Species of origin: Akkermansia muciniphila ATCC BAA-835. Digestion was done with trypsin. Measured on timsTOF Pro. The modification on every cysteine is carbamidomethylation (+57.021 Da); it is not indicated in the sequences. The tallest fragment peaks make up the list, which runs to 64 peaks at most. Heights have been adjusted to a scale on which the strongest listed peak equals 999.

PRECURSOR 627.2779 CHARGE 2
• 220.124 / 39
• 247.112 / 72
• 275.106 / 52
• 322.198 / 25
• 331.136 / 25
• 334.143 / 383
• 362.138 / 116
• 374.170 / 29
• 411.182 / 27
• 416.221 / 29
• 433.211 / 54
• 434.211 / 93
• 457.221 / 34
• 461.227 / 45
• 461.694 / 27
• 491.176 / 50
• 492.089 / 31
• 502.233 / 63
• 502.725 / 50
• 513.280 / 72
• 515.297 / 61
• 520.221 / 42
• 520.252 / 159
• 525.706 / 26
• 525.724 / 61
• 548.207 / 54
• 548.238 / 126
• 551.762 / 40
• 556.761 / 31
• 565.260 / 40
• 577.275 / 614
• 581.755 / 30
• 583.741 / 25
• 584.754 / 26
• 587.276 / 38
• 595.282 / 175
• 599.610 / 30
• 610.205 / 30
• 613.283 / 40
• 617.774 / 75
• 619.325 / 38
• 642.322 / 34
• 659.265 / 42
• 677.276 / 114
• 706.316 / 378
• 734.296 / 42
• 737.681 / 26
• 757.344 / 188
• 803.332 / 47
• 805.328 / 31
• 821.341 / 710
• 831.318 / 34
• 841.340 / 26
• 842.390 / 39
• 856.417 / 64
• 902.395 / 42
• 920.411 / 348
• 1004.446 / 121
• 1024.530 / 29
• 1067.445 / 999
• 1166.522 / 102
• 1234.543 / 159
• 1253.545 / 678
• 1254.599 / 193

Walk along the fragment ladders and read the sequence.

For the precursor at m/z 627.2779 in charge state 2+, the neutral mass is 1252.541 Da.

y series from the C-terminal end, starting value H2O + H+ (19.018):
y 520.252: +501.234 = an unread stretch
y 577.275: +57.023 = G
y 706.316: +129.041 = E
y 821.341: +115.025 = D
y 920.411: +99.070 = V
y 1067.445: +147.034 = M(+15.99)
y 1166.522: +99.077 = V
Mass difference, last y ion to MH+: 87.03 = S

The b series goes from the N-terminus, and its starting value is a proton (1.007):
b 334.143: +333.136 = perhaps F + W (order unknown)
b 433.211: +99.068 = V
b 548.238: +115.027 = D
b 677.276: +129.038 = E
b 734.296: +57.020 = G
Step from the last b ion to MH+ less water: 501.24 = an unread stretch

The steps fix SVM[+15.9949]VDEG[501.234], where a mass stands for residues that they leave open.

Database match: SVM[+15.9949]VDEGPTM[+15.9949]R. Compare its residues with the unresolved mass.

PTM[+15.9949]R accounts for the 501.234 gap (calc. 501.237).
The whole peptide comes to 1252.543 Da, against 1252.541 measured.

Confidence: near certain
Assigned peaks:
247.112 VM[+15.9949] internal
334.143 b3
362.138 M[+15.9949]VD internal
411.182 y7^2+
433.211 b4
491.176 M[+15.9949]VDE internal
513.280 y5-CH4SO
520.252 y4
548.238 b5
577.275 y5
595.282 parent-CH4SO^2+
613.283 b6-CH4SO
642.322 y6-CH4SO
659.265 b6-H2O
677.276 b6
706.316 y6
734.296 b7
757.344 y7-CH4SO
803.332 y7-H2O
821.341 y7
856.417 y8-CH4SO
902.395 y8-H2O
920.411 y8
1067.445 y9
1166.522 y10
1253.545 parent